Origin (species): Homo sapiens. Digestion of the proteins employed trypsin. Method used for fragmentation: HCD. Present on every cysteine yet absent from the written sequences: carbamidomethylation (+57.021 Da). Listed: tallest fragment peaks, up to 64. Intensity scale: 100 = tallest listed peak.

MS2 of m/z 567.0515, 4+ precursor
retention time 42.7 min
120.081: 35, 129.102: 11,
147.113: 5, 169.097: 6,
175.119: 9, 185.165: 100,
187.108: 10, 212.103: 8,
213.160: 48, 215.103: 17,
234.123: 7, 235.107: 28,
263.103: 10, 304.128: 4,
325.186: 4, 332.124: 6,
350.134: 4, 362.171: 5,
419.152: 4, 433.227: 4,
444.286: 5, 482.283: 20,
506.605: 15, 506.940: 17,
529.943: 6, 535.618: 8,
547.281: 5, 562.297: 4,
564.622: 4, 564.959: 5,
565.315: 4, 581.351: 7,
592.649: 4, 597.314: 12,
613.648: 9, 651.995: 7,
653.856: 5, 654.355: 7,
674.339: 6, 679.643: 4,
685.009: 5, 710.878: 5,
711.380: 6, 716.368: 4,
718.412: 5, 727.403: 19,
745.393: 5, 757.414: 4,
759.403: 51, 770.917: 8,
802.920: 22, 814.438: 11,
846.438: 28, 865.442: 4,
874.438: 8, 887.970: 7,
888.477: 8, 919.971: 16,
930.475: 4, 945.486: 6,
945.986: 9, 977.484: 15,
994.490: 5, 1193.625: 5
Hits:
1. VIVDFSSPNIAKEM(ox)HVGHLR | 99%
PTMs: oxidation on M14
Formula: C100H161N29O29S
Matched intensity: 87%
Cleavages seen: 15 of 19
Source protein: Arginine--tRNA ligase, cytoplasmic (RARS1, P54136)
Location: 194-213
Measured neutral mass: 2264.177 Da
Explained peaks:
185.165 → a2
759.403 → y13(2+)
213.160 → b2
120.081 → imm(F)
846.438 → y15(2+)
235.107 → int. FS
802.920 → y14(2+)
482.283 → y4
727.403 → y13-64(2+)
506.940 → y13(3+) isotope
215.103 → int. VD
919.971 → y16(2+)
977.484 → y17(2+)
506.605 → y13(3+)
597.314 → y10(2+)
814.438 → y15-64(2+)
187.108 → int. VD-28
263.103 → int. DF
175.119 → y1
945.986 → y17-64(2+) isotope
613.648 → y16(3+)
888.477 → y16-64(2+) isotope
535.618 → y14(3+)
212.103 → int. PN
770.917 → y14-64(2+)
654.355 → y11(2+) isotope
887.970 → y16-64(2+)
581.351 → y5
651.995 → y17(3+)
945.486 → y17-64(2+)
711.380 → y12(2+) isotope
332.124 → int. DFS-18
1193.625 → y10
710.878 → y12(2+)
685.009 → y18(3+)
718.412 → y6
362.171 → int. VDF
564.959 → y15(3+) isotope
653.856 → y11(2+)
994.490 → y8
325.186 → int. PNI
565.315 → y10-64(2+)
564.622 → y15(3+)
433.227 → y7(2+)
350.134 → int. DFS
865.442 → y7